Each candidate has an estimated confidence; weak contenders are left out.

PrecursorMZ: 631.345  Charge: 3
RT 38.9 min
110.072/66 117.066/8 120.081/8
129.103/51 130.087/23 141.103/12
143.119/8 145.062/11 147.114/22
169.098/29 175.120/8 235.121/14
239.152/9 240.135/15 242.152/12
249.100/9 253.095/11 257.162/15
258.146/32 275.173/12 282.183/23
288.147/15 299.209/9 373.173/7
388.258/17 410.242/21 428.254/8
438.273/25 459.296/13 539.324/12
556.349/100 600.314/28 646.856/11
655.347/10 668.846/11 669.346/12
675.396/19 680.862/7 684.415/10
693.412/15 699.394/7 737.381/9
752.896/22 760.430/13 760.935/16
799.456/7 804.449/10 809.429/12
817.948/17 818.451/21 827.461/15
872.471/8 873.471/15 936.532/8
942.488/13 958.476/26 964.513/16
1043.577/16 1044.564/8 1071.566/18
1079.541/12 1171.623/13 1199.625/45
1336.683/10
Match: SGLDARPGFGLQHPALQK
Match confidence: high
Alternatives: nothing close
Modifications: none
Formula: C84H134N26O24
Monoisotopic mass: 1891.0064 Da
Source protein: Zinc finger and BTB domain-containing protein 39 (ZBTB39, O15060)
Position in protein: 564-581
Organism: Homo sapiens
Precursor neutral mass: 1891.013 Da
Ions assigned: 556.349: y5, 110.072: immonium H, 129.103: y1-H2O, 1199.625: b12, 258.146: b3, 169.098: int. PA, 600.314: b6, 958.476: b10, 130.087: y1-NH3, 282.183: int. PAL, 752.896: b15++, 147.114: y1, 410.242: int. PALQ, 818.451: y15++ iso1, 1071.566: b11, 388.258: y3, 817.948: y15++, 760.935: y14++ iso1, 1043.577: a11, 693.412: y6, 257.162: y2-H2O, 873.471: b17++, 240.135: b3-H2O, 235.121: int. HP, 459.296: y4, 760.430: y14++, 1171.623: a12, 275.173: y2, 141.103: int. PA-CO, 539.324: y5-NH3, 669.346: b13++ iso1, 809.429: b16++, 242.152: int. LQ, 668.846: b13++, 145.062: b2, 646.856: y12++, 804.449: y7-NH3, 1336.683: b13, 120.081: immonium F, 117.066: a2, 373.173: b4

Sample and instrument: Origin (species): Homo sapiens. The spectra were recorded with HCD fragmentation.